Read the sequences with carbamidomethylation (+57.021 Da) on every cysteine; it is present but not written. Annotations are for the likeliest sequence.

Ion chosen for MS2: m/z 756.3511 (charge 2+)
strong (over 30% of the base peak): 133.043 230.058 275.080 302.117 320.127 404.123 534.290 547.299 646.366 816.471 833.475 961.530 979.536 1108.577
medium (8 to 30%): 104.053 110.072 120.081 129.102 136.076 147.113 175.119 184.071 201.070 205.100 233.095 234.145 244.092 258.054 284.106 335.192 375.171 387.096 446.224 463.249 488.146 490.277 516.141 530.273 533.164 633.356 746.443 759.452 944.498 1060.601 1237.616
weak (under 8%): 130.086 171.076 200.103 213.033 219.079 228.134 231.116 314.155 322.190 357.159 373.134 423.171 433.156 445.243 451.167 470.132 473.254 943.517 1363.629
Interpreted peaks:
  175.119 y1
  322.190 y2
  490.277 y4
  547.299 y5
  646.366 y6
  759.452 y7
  816.471 y8
  979.536 y9
  1108.577 y10
  1237.616 y11
  275.080 b2
  404.123 b3
  533.164 b4
  473.254 y4-NH3
  530.273 y5-NH3
  258.054 b2-NH3
  387.096 b3-NH3
  516.141 b4-NH3
  133.043 a1
  244.092 internal NE
  373.134 internal NEE
  120.081 imm F
  136.076 imm Y
Candidates, best first:
1. CNEEYGLVGPAFR (0.99)
PTMs: only the fixed ones | Chemical formula: C66H98N18O21S | Calculated mass: 1510.6875 Da | Mass error: +0.1 ppm | Share of listed intensity explained: 58% | Bonds covered: 10 of 12 | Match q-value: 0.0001 | Protein: Sushi, von Willebrand factor type A, EGF and pentraxin domain-containing protein 1 (DPMN_082738, A0A9D3Y9T2) | Location: 2637-2649

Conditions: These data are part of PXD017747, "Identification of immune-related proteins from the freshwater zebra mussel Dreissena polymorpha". Sampled organism(s): Dreissena polymorpha. Digested with trypsin. For these measurements the instrument was Q Exactive HF.